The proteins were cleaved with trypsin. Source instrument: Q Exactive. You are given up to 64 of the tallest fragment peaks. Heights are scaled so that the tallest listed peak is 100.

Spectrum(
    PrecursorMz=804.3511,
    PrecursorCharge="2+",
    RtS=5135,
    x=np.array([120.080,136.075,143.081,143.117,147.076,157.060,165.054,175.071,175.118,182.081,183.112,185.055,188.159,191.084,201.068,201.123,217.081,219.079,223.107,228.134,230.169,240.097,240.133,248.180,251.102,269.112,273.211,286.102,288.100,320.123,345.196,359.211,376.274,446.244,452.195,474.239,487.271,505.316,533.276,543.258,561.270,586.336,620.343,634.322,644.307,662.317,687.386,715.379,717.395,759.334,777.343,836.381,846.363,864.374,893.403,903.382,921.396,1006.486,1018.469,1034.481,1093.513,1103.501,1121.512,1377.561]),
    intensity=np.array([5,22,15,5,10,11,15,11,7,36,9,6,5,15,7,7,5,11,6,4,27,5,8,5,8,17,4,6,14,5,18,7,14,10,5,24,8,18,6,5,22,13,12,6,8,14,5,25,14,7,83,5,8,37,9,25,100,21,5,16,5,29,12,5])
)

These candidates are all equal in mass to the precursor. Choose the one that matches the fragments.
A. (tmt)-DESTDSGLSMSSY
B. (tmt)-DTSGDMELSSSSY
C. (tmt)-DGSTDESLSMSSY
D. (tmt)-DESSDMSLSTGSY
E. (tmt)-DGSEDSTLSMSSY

Option A. In terms of matched b and y ions, the counts are 11 for A, 7 for B, 7 for C, 5 for D and 6 for E.

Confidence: very strong, 99%
Annotated peaks:
921.396,b7
777.343,b5
864.374,b6
182.081,y1
1103.501,b9-H2O
230.169,tag ion
903.382,b7-H2O
474.239,b2
561.270,b3
136.075,Imm-Y
1006.486,a8
345.196,b1
269.112,y2
1034.481,b8
191.084,int(SM-CO)
662.317,b4
1121.512,b9
219.079,int(SM)
175.071,int(SS)
157.060,int(SS-H2O)
147.076,int(SS-CO)
446.244,a2
183.112,int(LS-H2O)
893.403,a7
644.307,b4-H2O
846.363,b6-H2O
251.102,y2-H2O
201.123,int(LS)
759.334,b5-H2O
201.068,int(SM-H2O)
634.322,a4
533.276,a3
836.381,a6
1093.513,a9
543.258,b3-H2O
217.081,int(ES)